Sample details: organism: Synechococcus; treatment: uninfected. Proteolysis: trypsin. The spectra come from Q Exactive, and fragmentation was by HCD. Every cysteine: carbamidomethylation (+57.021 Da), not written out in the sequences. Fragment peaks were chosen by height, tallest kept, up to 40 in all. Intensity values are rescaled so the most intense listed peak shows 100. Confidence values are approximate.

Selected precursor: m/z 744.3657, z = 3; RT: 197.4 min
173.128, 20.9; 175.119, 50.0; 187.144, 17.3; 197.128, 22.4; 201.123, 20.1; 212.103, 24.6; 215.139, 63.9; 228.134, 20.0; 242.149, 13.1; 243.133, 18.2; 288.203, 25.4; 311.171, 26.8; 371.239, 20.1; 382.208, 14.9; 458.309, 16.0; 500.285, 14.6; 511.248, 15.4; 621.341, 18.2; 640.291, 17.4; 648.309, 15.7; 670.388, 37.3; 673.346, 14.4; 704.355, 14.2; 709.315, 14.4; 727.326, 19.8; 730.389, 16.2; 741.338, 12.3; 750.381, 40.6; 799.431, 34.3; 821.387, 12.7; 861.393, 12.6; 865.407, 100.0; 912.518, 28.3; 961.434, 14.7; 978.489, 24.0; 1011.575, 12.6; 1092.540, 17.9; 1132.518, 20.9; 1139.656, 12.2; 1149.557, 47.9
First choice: EIPNVAEESLGNLDEM[Dioxidation]GIIR - 90%
PTMs: dioxidation on M16
Chemical formula: C93H155N25O36S
Calculated mass: 2230.0787 Da
Matched intensity: 63%
Cleavages seen: 10 of 19
Observed mass: 2230.075 Da
Order not shown by the fragments: E1-I2, P3-L10, G17-I18
Peaks accounted for:
173.128, 20.9 "int. SL-28"; 175.119, 50.0 "y1"; 187.144, 17.3 "none"; 197.128, 22.4 "none"; 201.123, 20.1 "int. SL"; 212.103, 24.6 "int. PN"; 215.139, 63.9 "a2"; 228.134, 20.0 "int. NL"; 242.149, 13.1 "none"; 243.133, 18.2 "b2"; 288.203, 25.4 "y2"; 311.171, 26.8 "y5^2+"; 371.239, 20.1 "none"; 382.208, 14.9 "int. PNVA"; 458.309, 16.0 "y4"; 500.285, 14.6 "none"; 511.248, 15.4 "int. PNVAE"; 621.341, 18.2 "y5"; 640.291, 17.4 "int. PNVAEE"; 648.309, 15.7 "none"; 670.388, 37.3 "none"; 673.346, 14.4 "none"; 704.355, 14.2 "none"; 709.315, 14.4 "none"; 727.326, 19.8 "none"; 730.389, 16.2 "none"; 741.338, 12.3 "none"; 750.381, 40.6 "y6"; 799.431, 34.3 "none"; 821.387, 12.7 "none"; 861.393, 12.6 "none"; 865.407, 100.0 "y7"; 912.518, 28.3 "none"; 961.434, 14.7 "none"; 978.489, 24.0 "y8"; 1011.575, 12.6 "none"; 1092.540, 17.9 "y9"; 1132.518, 20.9 "y10-17"; 1139.656, 12.2 "none"; 1149.557, 47.9 "y10"